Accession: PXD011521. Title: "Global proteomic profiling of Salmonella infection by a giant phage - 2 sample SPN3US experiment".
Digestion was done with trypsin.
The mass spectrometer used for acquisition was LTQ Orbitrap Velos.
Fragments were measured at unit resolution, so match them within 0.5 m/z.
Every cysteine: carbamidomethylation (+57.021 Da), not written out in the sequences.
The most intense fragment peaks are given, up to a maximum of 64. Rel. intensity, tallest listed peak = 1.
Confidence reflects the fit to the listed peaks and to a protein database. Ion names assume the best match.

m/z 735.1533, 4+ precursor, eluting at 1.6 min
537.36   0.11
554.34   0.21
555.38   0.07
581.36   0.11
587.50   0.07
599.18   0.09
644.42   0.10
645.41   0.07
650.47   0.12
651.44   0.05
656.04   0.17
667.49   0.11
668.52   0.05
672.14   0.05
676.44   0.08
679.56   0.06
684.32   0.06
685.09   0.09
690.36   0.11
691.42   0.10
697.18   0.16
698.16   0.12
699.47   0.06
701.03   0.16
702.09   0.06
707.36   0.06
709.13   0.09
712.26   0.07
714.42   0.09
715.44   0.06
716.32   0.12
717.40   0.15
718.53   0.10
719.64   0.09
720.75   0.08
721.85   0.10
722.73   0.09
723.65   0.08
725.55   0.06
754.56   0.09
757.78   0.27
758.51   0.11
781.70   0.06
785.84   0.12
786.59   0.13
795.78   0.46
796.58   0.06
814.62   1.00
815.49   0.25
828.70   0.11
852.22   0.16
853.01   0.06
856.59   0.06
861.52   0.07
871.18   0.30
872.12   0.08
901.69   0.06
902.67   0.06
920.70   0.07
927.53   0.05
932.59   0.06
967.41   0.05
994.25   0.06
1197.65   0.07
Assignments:
676.44 y6+
861.52 y8+
932.59 y9+
701.03 y14++
785.84 y16++
814.62 y17++
871.18 y18++
920.70 y19++
795.78 y25+++
828.70 y26+++
554.34 b6+
667.49 b7+
754.56 b8+
1197.65 b13+
650.47 b7-NH3+
537.36 b6-NH3+ or y17-H2O+++
555.38 b6+ isotope
651.44 b7-NH3+ isotope
668.52 b7+ isotope
Putative peptide: GNLVAVISN[+0.9840]GTAVLGLGNIGALAGKPVM[+15.9949]EGK (weak); GNLVAVISN[+0.9840]GTAVLGLGNIGALAGKP[+15.9949]VMEGK (very weak); GN[+0.9840]LVAVISNGTAVLGLGNIGALAGKPVM[+15.9949]EGK (very weak)
Neutral mass: 2936.584 Da